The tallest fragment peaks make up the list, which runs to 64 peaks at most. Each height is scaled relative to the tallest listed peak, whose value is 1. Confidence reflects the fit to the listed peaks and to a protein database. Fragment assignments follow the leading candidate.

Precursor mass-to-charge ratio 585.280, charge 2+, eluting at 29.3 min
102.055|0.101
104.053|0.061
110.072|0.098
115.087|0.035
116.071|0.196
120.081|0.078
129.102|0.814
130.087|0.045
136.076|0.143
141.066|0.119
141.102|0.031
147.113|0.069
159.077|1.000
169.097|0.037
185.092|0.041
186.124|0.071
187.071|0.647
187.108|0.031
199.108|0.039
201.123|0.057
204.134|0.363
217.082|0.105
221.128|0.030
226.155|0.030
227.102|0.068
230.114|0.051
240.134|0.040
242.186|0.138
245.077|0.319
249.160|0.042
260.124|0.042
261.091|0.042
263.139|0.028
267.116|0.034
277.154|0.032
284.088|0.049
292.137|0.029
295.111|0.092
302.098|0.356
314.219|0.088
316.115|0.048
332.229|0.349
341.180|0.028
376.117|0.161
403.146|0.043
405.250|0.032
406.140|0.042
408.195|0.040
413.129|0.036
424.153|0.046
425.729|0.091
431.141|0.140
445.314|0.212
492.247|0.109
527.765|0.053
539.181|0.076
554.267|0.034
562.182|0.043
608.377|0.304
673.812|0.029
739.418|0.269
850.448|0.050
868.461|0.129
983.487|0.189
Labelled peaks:
a2: 159.077
y1-H2O: 129.102
b2: 187.071
y2: 204.134
b3: 302.098
y3: 332.229
DE internal: 245.077
y5: 608.377
y6: 739.418
y4: 445.314
y8: 983.487
DEM internal: 376.117
imm(Y): 136.076
b4: 431.141
LK internal: 242.186
y7: 868.461
y8²⁺: 492.247
DE-CO internal: 217.082
imm(E): 102.055
MY internal: 295.111
y7-H2O²⁺: 425.729
y3-H2O: 314.219
DEMY internal: 539.181
y2-H2O: 186.124
y1: 147.113
imm(M): 104.053
y9²⁺: 527.765
y7-H2O: 850.448
b3-H2O: 284.088
ADE internal: 316.115
EMY internal: 424.153
y1-NH3: 130.087
b5: 562.182
a4: 403.146
EM internal: 261.091
YL-CO internal: 249.160
MYL internal: 408.195
b4-H2O: 413.129
MY-CO internal: 267.116
YL internal: 277.154
YLK internal: 405.250
y2-NH3: 187.108
Top hit: DADEMYLKGK, 0.99
Chemical formula: C50H80N12O18S; Cleavages seen: 9 of 9; Precursor neutral mass: 1168.545 Da

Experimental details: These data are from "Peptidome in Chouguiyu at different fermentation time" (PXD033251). Sample source (organism): Siniperca chuatsi. Recorded for this sample: material: fermented fish (Chouguiyu); treatment: spontaneous fermentation; time: 8 days fermentation; extract: peptide extract (0.01 M HCl, ethanol deproteinised). Digestion protocol: none (no protease). Instrument: Q Exactive HF, HCD.